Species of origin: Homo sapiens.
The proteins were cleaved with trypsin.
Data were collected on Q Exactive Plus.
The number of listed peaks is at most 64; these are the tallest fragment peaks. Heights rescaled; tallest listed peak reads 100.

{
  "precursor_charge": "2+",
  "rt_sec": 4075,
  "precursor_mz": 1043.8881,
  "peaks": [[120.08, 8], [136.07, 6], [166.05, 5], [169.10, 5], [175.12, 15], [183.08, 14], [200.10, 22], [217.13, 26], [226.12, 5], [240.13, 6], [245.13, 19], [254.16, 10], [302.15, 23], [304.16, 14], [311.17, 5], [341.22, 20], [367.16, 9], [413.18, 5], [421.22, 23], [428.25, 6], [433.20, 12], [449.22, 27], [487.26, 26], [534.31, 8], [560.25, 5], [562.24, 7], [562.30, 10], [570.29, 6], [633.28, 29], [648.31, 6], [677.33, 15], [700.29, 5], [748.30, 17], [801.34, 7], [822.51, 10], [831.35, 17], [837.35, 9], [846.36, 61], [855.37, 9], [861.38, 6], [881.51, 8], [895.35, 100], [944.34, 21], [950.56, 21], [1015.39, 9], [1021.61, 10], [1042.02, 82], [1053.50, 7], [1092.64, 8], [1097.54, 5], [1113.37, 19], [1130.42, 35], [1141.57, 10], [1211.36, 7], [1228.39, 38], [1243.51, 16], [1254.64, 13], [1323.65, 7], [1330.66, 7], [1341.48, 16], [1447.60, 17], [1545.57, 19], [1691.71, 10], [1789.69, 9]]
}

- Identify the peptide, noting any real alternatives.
  AQPFGFIDS(ph)DT(ph)DAEEER, probability 99%

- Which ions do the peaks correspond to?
    175.12 y1
  304.16 y2
  433.20 y3
  562.24 y4
  633.28 y5
  748.30 y6
  1211.36 y9
  944.34 y15++
  200.10 b2
  648.31 b6
  831.35 y7-H3PO4
  1113.37 y9-H3PO4
  1228.39 y10-H3PO4
  1341.48 y11-H3PO4
  1545.57 y13-H3PO4
  1789.69 y15-H3PO4
  895.35 y15-H3PO4++
  183.08 b2-NH3
  302.15 internal PFG
  449.22 internal PFGF
  562.30 internal PFGFI
  677.33 internal PFGFID
  120.08 F immonium

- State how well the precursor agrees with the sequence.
  The error is +0.5 ppm, given a calculated m/z of 1043.8876.

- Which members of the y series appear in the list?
  y1, y2, y3, y4, y5, y6, y9 and y15.